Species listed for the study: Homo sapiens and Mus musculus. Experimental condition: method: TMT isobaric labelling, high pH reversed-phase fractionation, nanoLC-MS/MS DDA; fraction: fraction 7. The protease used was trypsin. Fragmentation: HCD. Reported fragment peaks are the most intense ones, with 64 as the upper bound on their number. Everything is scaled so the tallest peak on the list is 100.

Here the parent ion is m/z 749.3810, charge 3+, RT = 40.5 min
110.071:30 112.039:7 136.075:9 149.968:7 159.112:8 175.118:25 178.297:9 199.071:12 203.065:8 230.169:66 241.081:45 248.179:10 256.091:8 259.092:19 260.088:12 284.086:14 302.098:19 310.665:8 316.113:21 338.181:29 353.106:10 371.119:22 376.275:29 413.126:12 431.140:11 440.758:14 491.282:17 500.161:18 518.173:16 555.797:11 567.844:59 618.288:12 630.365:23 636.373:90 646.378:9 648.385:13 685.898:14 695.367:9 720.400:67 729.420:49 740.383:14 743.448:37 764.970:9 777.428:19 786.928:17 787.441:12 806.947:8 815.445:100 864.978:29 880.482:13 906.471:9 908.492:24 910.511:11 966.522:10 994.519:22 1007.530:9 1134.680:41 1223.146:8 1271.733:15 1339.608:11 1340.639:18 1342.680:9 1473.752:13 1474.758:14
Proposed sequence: (ac)-SEGDSVGDSVHGK(tmt)PSVVYR (confidence 99%)
PTMs: acetylation on the N-terminus and a TMT 6/10/11-plex tag on K13
Formula: C93[13C]4H153N26[15N]O34
Precursor mass error: +1.5 ppm
Explained intensity: 66%
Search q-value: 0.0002
Protein: Protein RER1 (Rer1, Q9CQU3)
Residues the ladder does not order: S1-E2, G12-K13, P14-V17
Ions assigned: 815.45 -> y13^2 | 636.37 -> y9^2 | 720.40 -> y6 | 230.17 -> cleaved tag | 567.84 -> y8^2 | 729.42 -> y11^2 | 241.08 -> b2-H2O | 1134.68 -> y8 | 110.07 -> immonium H | 338.18 -> y2 | 864.98 -> y14^2 | 175.12 -> y1 | 908.49 -> y15^2 | 994.52 -> y17^2 | 316.11 -> b3 | 302.10 -> internal-EGD | 259.09 -> b2 | 500.16 -> b5-H2O | 786.93 -> y12^2 | 518.17 -> b5 | 1271.73 -> y9 | 284.09 -> internal-EGD-H2O | 685.90 -> y10^2 | 260.09 -> internal-GDS | 413.13 -> b4-H2O | 431.14 -> b4 | 136.08 -> immonium Y | 203.07 -> internal-DS